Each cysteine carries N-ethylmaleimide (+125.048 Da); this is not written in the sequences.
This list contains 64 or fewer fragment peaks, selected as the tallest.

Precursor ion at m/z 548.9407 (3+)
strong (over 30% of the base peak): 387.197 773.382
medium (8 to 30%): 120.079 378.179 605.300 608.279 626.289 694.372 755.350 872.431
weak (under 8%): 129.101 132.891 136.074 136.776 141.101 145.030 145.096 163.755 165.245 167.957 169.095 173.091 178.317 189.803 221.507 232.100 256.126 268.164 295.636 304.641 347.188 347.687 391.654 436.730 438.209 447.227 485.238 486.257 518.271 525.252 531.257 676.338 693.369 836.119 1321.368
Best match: HATQSTFVPASAQSGR - confident
Modifications: none; Calculated monoisotopic mass: 1643.8016 Da; Precursor neutral mass: 1643.800 Da; Order not fixed by the main ion series: H1-Q4, S5-T6, Q13-R16
Labelled peaks:
ion	m/z
immonium F	120.079
int. PA-28	141.101
int. AT-28	145.096
int. PA	169.095
int. AT	173.091
int. PAS	256.126
int. VPA	268.164
b(6)-18^2+	304.641
b(7)-18^2+	378.179
y(8)^2+	387.197
y(9)^2+	436.730
b(4)	438.209
y(4)	447.227
b(9)^2+	485.238
y(5)	518.271
y(6)	605.300
b(6)-18	608.279
b(6)	626.289
y(7)	676.338
b(7)-18	755.350
y(8)	773.382
b(8)	872.431

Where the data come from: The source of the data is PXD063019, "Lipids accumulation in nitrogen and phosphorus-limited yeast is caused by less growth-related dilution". The study's record names Yarrowia lipolytica and Rhodotorula toruloides. Sample conditions: strain: IFO0880; material: cells; method: label-free data-dependent acquisition, Orbitrap Fusion Lumos. Proteolysis was carried out with trypsin. Frag. method: HCD.